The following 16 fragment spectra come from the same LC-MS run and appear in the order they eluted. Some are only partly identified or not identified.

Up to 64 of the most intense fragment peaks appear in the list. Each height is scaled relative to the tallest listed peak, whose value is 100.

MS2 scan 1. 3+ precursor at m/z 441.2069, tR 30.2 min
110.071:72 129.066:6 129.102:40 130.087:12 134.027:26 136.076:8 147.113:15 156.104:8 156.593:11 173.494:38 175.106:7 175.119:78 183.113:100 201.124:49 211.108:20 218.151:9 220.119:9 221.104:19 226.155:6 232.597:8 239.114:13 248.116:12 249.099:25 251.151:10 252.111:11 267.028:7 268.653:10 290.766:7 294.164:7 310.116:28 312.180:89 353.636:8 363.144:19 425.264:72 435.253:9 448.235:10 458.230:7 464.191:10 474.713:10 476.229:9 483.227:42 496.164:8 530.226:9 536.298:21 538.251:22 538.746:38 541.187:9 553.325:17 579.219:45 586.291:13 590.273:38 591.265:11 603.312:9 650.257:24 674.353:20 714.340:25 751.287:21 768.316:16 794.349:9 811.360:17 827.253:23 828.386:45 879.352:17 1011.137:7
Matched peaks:
110.07,immonium H
156.59,y2(2+)
175.12,y1
201.12,a2
211.11,b2-H2O
239.11,b4-NH3(2+)
251.15,internal-LH
252.11,internal-HN
268.65,y4-NH3(2+)
312.18,y2
425.26,y3
474.71,y7-NH3(2+)
476.23,b4-H2O
483.23,y7(2+)
536.30,y4-NH3
538.75,y8-NH3(2+)
541.19,internal-QHNC[Carboxymethyl]
553.33,y4
590.27,b5-H2O
591.27,b5-NH3
714.34,y5
751.29,b6-H2O
811.36,y6-NH3
828.39,y6
879.35,b7-H2O
Call: EVQHNC[Carboxymethyl]QLHR (0.99)
Observed mass: 1320.599 Da
Residues whose order the peaks leave open: E1-Q3
Probable second peptide in the scan: HGDPGDAAQQEAK/3 at m/z 441.87, with y1 147.11, y2 218.15, b3 310.12, b5 464.19, b6 579.22, y5 603.31, b7 650.26, y6 674.35

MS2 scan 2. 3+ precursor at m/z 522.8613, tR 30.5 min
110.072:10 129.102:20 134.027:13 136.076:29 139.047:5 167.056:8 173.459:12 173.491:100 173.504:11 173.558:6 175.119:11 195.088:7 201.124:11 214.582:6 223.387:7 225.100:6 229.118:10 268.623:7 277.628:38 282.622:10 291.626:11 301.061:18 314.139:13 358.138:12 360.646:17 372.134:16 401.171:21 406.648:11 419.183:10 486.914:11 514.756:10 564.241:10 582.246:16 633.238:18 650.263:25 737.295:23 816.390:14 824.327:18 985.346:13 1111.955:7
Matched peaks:
110.07,immonium H
136.08,immonium Y
175.12,y1
195.09,b2
225.10,internal-HS
282.62,b5-H2O(2+)
291.63,b5(2+)
314.14,b3-H2O
372.13,b6(2+)
401.17,b4-H2O
406.65,b7-H2O(2+)
419.18,b4
564.24,b5-H2O
582.25,b5
633.24,y5-NH3
650.26,y5
737.30,y6
824.33,y7
985.35,y8
Call: HGHSYC[Carboxymethyl]SSQGC[Carboxymethyl]ER (0.99)
Observed mass: 1565.562 Da
Residues whose order the peaks leave open: H1-G2, H3-S4, Q9-E12

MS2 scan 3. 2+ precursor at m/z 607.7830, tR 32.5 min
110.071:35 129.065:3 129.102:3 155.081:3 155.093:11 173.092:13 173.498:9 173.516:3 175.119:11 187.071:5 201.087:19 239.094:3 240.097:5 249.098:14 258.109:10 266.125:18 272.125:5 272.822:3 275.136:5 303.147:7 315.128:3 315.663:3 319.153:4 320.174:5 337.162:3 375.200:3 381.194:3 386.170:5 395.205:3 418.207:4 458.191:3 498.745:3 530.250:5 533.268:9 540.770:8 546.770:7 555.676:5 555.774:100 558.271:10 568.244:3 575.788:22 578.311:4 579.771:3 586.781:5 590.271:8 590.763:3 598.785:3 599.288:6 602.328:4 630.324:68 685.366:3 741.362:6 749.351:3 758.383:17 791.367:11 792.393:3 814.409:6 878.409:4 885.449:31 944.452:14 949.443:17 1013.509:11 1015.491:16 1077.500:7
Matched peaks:
110.07,immonium H
175.12,y1
249.10,b2-NH3
266.13,b2
319.15,b3-H2O
337.16,b3
418.21,y3
530.25,y9-H2O(2+)
575.79,prec-CH4SO(2+)
598.79,prec-H2O(2+)
602.33,y5
685.37,y6-CH4SO
814.41,y7-CH4SO
878.41,y7
885.45,y8-CH4SO
949.44,y8
1013.51,y9-CH4SO
1077.50,y9
Call: HQAEM[Oxidation]ALNER (0.99)
Observed mass: 1213.551 Da
Residues whose order the peaks leave open: E4-M5, A6-L7, N8-E9
Probable second peptide in the scan: AEAGEQPGTAER/2 at m/z 608.28, with b2 201.09, b3 272.13, y3 375.20, b5 458.19, y5 533.27, y6 630.32, y7 758.38

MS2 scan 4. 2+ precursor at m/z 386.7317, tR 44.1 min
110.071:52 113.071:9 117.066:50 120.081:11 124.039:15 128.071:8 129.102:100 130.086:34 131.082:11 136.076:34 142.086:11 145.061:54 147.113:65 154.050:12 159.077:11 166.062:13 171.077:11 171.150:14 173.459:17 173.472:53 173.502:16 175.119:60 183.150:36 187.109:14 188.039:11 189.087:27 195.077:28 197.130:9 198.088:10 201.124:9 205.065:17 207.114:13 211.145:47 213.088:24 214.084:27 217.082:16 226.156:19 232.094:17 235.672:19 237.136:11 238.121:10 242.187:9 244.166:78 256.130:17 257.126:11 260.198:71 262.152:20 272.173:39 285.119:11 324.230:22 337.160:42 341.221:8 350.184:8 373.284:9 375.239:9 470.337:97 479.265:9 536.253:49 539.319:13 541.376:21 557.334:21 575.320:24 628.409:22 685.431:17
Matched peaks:
117.07,a2
129.10,y1-H2O
130.09,y1-NH3
145.06,b2
147.11,y1
214.08,b3-H2O
232.09,b3
235.67,y4(2+)
238.12,internal-SAP-H2O
242.19,y2-H2O
256.13,internal-SAP
260.20,y2
285.12,b4-H2O
324.23,internal-PIL
373.28,y3
470.34,y4
541.38,y5
628.41,y6
685.43,y7
Call: SGSAPILK (0.99)
Observed mass: 771.449 Da
Residues whose order the peaks leave open: none

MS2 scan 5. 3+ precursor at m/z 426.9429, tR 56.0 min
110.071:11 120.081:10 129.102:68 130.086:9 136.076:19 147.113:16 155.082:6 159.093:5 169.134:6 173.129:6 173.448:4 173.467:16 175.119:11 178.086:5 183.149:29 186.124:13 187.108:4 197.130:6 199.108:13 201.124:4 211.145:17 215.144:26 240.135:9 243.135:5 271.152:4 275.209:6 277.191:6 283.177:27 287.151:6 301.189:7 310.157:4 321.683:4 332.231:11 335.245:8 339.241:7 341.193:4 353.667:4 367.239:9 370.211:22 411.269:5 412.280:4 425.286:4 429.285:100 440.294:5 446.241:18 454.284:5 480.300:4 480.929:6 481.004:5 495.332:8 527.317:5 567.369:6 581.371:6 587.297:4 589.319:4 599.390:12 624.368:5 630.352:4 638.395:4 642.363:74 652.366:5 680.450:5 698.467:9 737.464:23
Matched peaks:
129.10,y1-H2O
130.09,y1-NH3
147.11,y1
215.14,y4(2+)
243.14,b2
275.21,y2
283.18,internal-PGK
332.23,y3
339.24,internal-KPI
367.24,internal-PIVG
429.29,y4
581.37,b5
599.39,y6
698.47,y7
737.46,b7
Call: LEKPIVGIPGKK (0.99)
Observed mass: 1277.807 Da
Residues whose order the peaks leave open: L1-E2, K3-I5

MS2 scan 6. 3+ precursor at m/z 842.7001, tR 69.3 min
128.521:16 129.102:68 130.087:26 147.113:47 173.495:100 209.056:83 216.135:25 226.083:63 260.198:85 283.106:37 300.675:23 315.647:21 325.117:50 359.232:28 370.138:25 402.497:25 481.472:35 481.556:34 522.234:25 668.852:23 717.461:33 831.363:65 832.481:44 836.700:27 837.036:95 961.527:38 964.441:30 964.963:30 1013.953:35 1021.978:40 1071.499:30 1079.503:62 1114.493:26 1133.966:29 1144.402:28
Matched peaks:
129.10,y1-H2O
130.09,y1-NH3
147.11,y1
209.06,b2-NH3
216.14,internal-SK
226.08,b2
260.20,y2
283.11,b3
359.23,y6(2+)
370.14,b4
522.23,internal-SDRY
717.46,y6
832.48,y7
836.70,prec-H2O(3+)
837.04,prec-NH3(3+)
961.53,y8
964.44,y16(2+)
1021.98,y17(2+)
1133.97,b20(2+)
Call: [Gln->pyro-Glu]-QNGSNDSDRYSDNEEDSKIELK (0.90)
Observed mass: 2525.078 Da
Residues whose order the peaks leave open: Q1-N2, S7-E14, S17-E20

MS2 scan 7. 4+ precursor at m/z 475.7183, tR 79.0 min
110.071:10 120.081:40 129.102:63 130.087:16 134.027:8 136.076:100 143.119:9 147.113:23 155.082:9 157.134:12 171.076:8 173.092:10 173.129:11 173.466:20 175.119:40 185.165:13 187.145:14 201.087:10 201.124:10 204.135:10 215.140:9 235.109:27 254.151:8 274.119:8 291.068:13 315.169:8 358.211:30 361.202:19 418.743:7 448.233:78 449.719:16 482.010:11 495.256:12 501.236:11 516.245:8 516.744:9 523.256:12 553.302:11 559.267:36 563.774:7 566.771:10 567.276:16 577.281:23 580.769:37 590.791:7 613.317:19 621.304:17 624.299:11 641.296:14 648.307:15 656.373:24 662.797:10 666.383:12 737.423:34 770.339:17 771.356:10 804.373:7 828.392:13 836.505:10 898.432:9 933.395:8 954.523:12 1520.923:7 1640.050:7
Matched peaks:
120.08,immonium F
136.08,immonium Y
175.12,y1
235.11,a2
361.20,y2
448.23,y3
516.25,b8(2+)
516.74,b8(2+) isotope
559.27,y4-H2O
577.28,y4
580.77,b9(2+)
770.34,b12(2+)
Call: DFKEERPEEYESWR (0.90)
Observed mass: 1898.844 Da
Residues whose order the peaks leave open: D1-E8

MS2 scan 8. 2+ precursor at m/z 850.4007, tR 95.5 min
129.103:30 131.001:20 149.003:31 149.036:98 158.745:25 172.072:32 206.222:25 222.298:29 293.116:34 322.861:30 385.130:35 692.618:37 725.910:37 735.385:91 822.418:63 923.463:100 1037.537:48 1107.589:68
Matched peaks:
172.07,b2
293.12,internal-EY
735.39,y6
822.42,y7
923.46,y8
1107.59,y10
Call: GNEYEALTSPQTSFR (0.90)
Observed mass: 1698.787 Da
Residues whose order the peaks leave open: G1-N2, E3-E5, A6-L7, P10-R15

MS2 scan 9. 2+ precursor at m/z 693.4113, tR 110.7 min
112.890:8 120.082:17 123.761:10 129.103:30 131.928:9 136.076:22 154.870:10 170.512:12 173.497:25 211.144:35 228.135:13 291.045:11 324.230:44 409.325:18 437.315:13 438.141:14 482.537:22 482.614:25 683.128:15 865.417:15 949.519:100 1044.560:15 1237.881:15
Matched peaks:
211.14,b2
324.23,b3
437.32,b4
949.52,y9
Call: LPLLPPESPGPLR (0.90)
Observed mass: 1384.808 Da
Residues whose order the peaks leave open: L1-P2, P5-R13

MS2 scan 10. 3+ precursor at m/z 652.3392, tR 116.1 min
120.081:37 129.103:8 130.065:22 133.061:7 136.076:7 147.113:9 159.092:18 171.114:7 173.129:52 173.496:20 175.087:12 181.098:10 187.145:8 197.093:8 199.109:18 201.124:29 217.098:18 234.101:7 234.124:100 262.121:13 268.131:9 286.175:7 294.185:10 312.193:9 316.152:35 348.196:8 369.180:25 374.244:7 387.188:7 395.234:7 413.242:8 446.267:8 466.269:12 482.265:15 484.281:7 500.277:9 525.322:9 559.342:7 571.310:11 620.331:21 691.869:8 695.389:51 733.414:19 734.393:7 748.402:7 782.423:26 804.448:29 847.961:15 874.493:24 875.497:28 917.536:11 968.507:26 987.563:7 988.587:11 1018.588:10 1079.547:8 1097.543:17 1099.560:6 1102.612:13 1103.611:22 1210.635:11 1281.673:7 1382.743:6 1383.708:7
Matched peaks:
120.08,immonium F
129.10,y1-H2O
147.11,y1
159.09,immonium W
234.12,a2
262.12,b2
294.19,internal-PTI-H2O
312.19,internal-PTI
348.20,y6(2+)
374.24,y3
413.24,internal-PTIT
484.28,internal-PTITA
691.87,y12(2+)
695.39,y6
748.40,y13(2+)
782.42,y7
968.51,y8
1079.55,y9-H2O
1097.54,y9
1210.64,y10
1281.67,y11
1382.74,y12
Call: NFPTITALEWSPSHNLK (0.99)
Observed mass: 1953.996 Da
Residues whose order the peaks leave open: N1-F2, P3-T4, P12-H14, N15-L16

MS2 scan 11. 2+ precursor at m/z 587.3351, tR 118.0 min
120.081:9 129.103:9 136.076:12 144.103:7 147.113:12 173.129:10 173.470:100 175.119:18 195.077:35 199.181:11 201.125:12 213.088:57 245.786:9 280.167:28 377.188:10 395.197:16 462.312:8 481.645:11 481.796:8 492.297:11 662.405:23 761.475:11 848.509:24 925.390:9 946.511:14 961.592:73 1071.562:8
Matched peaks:
120.08,immonium F
175.12,y1
195.08,b2-H2O
213.09,b2
395.20,b4-NH3
961.59,y8
Call: DPAKLFLVDR (0.60)
Observed mass: 1172.656 Da

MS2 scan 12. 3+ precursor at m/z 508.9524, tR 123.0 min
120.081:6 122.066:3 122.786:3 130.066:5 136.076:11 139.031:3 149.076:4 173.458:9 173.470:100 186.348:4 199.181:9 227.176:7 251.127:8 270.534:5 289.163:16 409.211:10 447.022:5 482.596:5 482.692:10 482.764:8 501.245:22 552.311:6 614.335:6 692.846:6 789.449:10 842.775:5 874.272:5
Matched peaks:
136.08,immonium Y
199.18,a2
227.18,b2
251.13,y4(2+)
289.16,y2
409.21,internal-PPVD
501.25,y4
614.34,y5
Call: LIIPPVDYLPDNR (0.90)
Observed mass: 1523.835 Da
Residues whose order the peaks leave open: I3-Y8, P10-D11, N12-R13

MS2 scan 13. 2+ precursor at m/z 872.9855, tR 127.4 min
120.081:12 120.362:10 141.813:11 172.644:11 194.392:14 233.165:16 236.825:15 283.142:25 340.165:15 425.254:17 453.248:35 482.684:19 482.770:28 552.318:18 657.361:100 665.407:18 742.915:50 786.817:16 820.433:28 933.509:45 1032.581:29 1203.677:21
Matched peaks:
120.08,immonium F
233.17,a2
283.14,internal-PGQ
340.17,internal-PGQG
453.25,internal-PGQGL
552.32,internal-PGQGLV
657.36,y6
742.92,y14(2+)
820.43,y7
933.51,y8
1032.58,y9
Call: FLPGQGLVLYPQIGDK (0.90)
Observed mass: 1743.956 Da
Residues whose order the peaks leave open: F1-L2, P3-L7, P11-K16

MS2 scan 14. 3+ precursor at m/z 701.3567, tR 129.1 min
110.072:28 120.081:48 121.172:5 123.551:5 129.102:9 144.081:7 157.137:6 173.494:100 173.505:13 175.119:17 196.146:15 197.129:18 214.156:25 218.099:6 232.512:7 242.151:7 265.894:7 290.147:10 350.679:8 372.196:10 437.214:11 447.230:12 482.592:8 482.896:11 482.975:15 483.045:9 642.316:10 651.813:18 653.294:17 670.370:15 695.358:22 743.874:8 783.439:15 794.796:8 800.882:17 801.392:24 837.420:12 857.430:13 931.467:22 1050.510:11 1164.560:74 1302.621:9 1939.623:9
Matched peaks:
110.07,immonium H
120.08,immonium F
175.12,y1
214.16,a2
242.15,b2
290.15,y2
372.20,b3-NH3
437.21,internal-DAIH
447.23,internal-FLDA
642.32,y11-H2O(2+)
653.29,y5
670.37,b6-H2O
695.36,prec-H2O(3+)
783.44,b7-H2O
800.88,y14(2+)
837.42,y7
857.43,y15(2+)
1164.56,y10
Call: QLFLDAIHPTEAIFSEDR (0.90)
Observed mass: 2101.048 Da
Residues whose order the peaks leave open: Q1-L2, D5-H8, P9-E11, A12-I13, F14-E16

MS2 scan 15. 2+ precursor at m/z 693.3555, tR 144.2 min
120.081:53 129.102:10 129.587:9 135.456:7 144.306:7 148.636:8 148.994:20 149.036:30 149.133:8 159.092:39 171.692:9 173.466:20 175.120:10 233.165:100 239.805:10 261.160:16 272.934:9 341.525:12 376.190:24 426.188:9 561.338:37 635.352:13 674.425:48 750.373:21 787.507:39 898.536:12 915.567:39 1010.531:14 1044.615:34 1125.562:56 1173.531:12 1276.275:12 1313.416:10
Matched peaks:
120.08,immonium F
129.10,y1-H2O
233.17,a2
261.16,b2
376.19,b3
635.35,y5
750.37,y6
1010.53,y8
1125.56,y9
Call: FIDFIDTC[Carboxymethyl]LIK (0.90)
Observed mass: 1384.696 Da
Residues whose order the peaks leave open: F1-I2, F4-I5, T7-K11

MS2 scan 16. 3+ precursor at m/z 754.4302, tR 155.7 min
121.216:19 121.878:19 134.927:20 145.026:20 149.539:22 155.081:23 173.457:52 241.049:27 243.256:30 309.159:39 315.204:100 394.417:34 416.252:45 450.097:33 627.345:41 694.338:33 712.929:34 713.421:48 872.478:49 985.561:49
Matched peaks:
315.20,y3
416.25,y4
627.35,b7
872.48,y8
985.56,y9
Call: QLAAATAPIPGATLLDDLITPAK (0.60)
Observed mass: 2260.269 Da

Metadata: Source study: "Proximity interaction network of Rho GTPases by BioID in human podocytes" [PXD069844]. Species: Homo sapiens. Sample details: material: immortalized podocytes, streptavidin pulldown; treatment: BioID bait Rac1; genotype: wild type. Protease for the digest: trypsin. Spectrometer: Orbitrap Fusion.